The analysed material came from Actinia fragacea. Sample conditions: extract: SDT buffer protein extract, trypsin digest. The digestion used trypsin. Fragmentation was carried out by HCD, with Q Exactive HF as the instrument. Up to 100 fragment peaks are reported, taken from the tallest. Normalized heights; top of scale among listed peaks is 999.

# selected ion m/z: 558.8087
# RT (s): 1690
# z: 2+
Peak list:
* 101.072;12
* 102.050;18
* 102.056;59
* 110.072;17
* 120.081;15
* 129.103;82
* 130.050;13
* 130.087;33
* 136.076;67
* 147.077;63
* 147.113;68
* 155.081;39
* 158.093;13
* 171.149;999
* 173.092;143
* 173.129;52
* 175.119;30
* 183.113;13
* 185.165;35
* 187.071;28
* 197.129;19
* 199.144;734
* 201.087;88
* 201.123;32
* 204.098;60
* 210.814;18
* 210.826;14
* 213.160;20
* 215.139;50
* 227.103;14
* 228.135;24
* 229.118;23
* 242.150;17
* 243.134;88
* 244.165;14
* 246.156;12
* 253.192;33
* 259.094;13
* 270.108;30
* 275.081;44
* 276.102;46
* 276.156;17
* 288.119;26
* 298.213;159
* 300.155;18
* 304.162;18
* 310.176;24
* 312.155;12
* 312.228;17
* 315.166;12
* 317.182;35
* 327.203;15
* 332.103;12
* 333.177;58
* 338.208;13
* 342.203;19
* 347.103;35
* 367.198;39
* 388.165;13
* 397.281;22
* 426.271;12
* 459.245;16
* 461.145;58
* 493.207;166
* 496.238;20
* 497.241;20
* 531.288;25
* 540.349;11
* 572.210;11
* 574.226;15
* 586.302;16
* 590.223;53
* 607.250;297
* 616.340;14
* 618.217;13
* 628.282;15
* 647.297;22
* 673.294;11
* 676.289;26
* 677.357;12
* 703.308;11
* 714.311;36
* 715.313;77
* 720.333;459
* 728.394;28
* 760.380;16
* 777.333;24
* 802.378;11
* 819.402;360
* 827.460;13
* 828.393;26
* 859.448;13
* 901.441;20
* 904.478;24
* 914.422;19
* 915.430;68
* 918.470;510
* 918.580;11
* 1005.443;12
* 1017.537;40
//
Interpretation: VVVVINC(+57.02)GEK, 0.99
Modified residues: carbamidomethylation on C7; Precursor error: +1.8 ppm; Protein: Spectrin alpha chain, non-erythrocytic 1-like (LOC116308157, A0A6P8J9G7); Protein positions: 1766-1775; Precursor neutral mass: 1115.603 Da; Order taken from the database: none
Peak labels:
  102.06 imm(E)
  129.10 y1-H2O
  130.09 y1-NH3
  147.11 y1
  171.15 a2
  185.17 int. VI-CO
  187.07 int. GE
  199.14 b2
  213.16 int. VI
  228.14 int. IN
  275.08 int. NC(+57.02)
  276.16 y2
  298.21 b3
  312.23 int. VVI
  315.17 y3-H2O
  327.20 int. VIN
  332.10 int. NC(+57.02)G
  333.18 y3
  347.10 int. C(+57.02)GE
  388.17 int. INC(+57.02)
  397.28 b4
  426.27 int. VVIN
  461.15 int. NC(+57.02)GE
  493.21 y4
  590.22 y5-NH3
  607.25 y5
  703.31 y6-NH3
  720.33 y6
  802.38 y7-NH3
  819.40 y7
  901.44 y8-NH3
  918.47 y8
  1017.54 y9